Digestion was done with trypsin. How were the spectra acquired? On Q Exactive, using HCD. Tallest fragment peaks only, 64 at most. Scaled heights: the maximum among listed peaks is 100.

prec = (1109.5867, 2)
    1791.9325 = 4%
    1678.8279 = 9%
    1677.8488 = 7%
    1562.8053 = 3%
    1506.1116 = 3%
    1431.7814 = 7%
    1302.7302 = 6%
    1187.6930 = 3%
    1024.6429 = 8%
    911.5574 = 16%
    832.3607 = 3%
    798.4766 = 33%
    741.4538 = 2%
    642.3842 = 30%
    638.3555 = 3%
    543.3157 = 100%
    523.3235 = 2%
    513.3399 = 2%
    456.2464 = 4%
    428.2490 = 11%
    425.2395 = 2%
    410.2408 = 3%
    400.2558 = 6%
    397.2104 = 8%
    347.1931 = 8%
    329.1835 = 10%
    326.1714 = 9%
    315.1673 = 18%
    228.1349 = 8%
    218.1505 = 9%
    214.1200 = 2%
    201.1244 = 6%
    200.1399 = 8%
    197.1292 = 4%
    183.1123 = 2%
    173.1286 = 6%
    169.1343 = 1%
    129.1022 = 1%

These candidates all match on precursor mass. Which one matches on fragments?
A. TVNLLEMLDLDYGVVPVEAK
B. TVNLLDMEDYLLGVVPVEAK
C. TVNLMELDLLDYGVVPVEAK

Answer: B

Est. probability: 0.99
Peak annotations: 543.3157 y5; 798.4766 y8; 642.3842 y6; 315.1673 b3; 911.5574 y9; 428.2490 b4; 329.1835 y3-H2O; 218.1505 y2; 326.1714 internal PVE; 347.1931 y3; 200.1399 y2-H2O; 1024.6429 y10; 228.1349 internal NL; 397.2104 internal PVEA; 1677.8488 y15; 1431.7814 y13; 201.1244 b2; 400.2558 a4; 1302.7302 y12; 173.1286 a2; 197.1292 internal VP; 456.2464 internal NLLD; 638.3555 b6-H2O; 1562.8053 y14; 410.2408 b4-H2O; 523.3235 b5-H2O; 741.4538 y7; 425.2395 internal VPVE; 214.1200 internal VN; 183.1123 b2-H2O; 169.1343 internal VP-CO; 129.1022 y1-H2O